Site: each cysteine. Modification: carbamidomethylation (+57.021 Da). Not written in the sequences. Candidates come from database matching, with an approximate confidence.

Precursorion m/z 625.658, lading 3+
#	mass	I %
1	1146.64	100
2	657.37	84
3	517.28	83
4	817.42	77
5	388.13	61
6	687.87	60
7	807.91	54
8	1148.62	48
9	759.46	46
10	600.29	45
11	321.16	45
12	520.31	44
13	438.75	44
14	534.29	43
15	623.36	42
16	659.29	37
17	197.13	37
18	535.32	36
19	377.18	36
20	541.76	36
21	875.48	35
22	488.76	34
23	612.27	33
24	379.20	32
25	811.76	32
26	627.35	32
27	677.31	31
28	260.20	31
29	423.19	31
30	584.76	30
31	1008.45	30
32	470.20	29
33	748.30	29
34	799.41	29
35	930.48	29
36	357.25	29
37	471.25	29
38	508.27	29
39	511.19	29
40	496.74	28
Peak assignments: 260.20 is y2 | 357.25 is y3 | 377.18 is int. GTFA | 388.13 is int. EEE | 488.76 is y8²⁺ | 508.27 is y9-H2O²⁺ | 517.28 is y9²⁺ | 520.31 is y4 | 623.36 is y11²⁺ | 657.37 is y5 | 687.87 is y12²⁺ | 807.91 is y14-H2O²⁺ | 875.48 is y7 | 1146.64 is y10
Best candidate: EIEEEVLGTFAHYPLK (prob. 50%); or EIEEEVLGTFAHYPIK (prob. 50%)
Precursor neutral mass: 1873.952 Da

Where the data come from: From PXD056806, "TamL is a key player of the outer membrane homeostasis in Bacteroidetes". Origin (species): Flavobacterium johnsoniae. Digestion was done with trypsin. Spectrometer: timsTOF Pro.